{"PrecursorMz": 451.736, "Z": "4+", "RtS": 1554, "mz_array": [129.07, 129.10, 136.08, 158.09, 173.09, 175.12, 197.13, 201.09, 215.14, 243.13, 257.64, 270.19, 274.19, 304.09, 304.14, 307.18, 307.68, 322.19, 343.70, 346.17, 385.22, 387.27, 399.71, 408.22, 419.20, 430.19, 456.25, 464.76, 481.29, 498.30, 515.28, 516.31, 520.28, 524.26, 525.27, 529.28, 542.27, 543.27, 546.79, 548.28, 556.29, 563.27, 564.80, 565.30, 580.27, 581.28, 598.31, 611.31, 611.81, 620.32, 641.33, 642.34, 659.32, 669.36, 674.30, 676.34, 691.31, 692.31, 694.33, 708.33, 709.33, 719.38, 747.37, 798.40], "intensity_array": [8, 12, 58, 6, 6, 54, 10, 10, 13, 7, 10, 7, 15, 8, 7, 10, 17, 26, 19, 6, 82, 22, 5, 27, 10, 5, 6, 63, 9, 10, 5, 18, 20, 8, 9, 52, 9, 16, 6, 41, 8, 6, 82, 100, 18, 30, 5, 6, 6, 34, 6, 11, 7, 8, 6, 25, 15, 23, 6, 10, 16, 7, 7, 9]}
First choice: RLDYQAEIEAFHRR (prob. 99%)
Chemical formula: C79H122N26O23; Bond coverage: 9 of 13; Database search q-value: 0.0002; Protein match: ATP synthase subunit b (pdam_00018638, A0A3M6UD64); Position in protein: 187-200; Precursor neutral mass: 1802.915 Da
Marked peaks:
565.30: y9 2+ isotope
564.80: y9 2+
385.22: b3
464.76: y7 2+
136.08: imm Y
175.12: y1
529.28: y8 2+
548.28: b4
620.32: y10-NH3 2+
408.22: y6 2+
676.34: b5
520.28: y8-H2O 2+
343.70: y5 2+
215.14: internal-EI-CO
201.09: internal-AE
798.40: y6-NH3
669.36: y5-NH3
556.29: y9-NH3 2+
270.19: b2
659.32: b5-NH3
243.13: internal-EI
747.37: b6
719.38: a6
173.09: internal-AE-CO
456.25: y7-NH3 2+
158.09: y1-NH3

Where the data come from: The origin of the sample is Pocillopora acuta. Conditions of this sample: material: whole larvae (pool of 10); time: stage 4 settler. The protease here was trypsin. Fragmentation by HCD; spectra measured on Q Exactive HF.